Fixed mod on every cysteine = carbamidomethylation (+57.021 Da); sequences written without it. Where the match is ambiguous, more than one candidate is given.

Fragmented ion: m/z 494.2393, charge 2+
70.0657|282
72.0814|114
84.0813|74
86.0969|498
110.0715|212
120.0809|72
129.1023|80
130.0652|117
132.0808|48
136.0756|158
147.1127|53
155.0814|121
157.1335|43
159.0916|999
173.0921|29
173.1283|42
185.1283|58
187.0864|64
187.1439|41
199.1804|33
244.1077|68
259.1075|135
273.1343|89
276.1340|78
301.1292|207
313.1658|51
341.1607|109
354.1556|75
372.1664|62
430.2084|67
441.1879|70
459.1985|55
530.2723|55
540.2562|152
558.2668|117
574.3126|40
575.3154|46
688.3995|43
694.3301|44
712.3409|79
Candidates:
1) HYASVPGWA (0.99)
Modifications: none | Elemental formula: C47H62N12O12 | Calculated monoisotopic mass: 986.4610 Da | Error: +3.1 ppm | Explained intensity: 67% | Cleavages seen: 5 of 8 | Observed mass: 986.464 Da | Termini: one end was not made by the enzyme
Assigned peaks: 276.1340: y(2) | 430.2084: y(4) | 301.1292: b(2) | 372.1664: b(3) | 459.1985: b(4) | 558.2668: b(5) | 712.3409: b(7) | 354.1556: b(3)-H2O | 441.1879: b(4)-H2O | 540.2562: b(5)-H2O | 694.3301: b(7)-H2O | 273.1343: a(2) | 530.2723: a(5) | 155.0814: int(PG) | 244.1077: int(GW) | 341.1607: int(PGW) | 70.0657: immonium P | 72.0814: immonium V | 110.0715: immonium H | 136.0756: immonium Y | 159.0916: immonium W

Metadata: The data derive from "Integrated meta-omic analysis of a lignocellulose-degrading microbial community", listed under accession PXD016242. The sample: organism: SEM1b microbial consortium (Ruminiclostridium thermocellum, Coprothermobacter proteolyticus, Methanothermobacter thermautotrophicus and others); material: cells from culture; medium: spruce cellulose medium; time: 23 h. The protease used was trypsin. Instrument used: Q Exactive. Fragmentation used: HCD.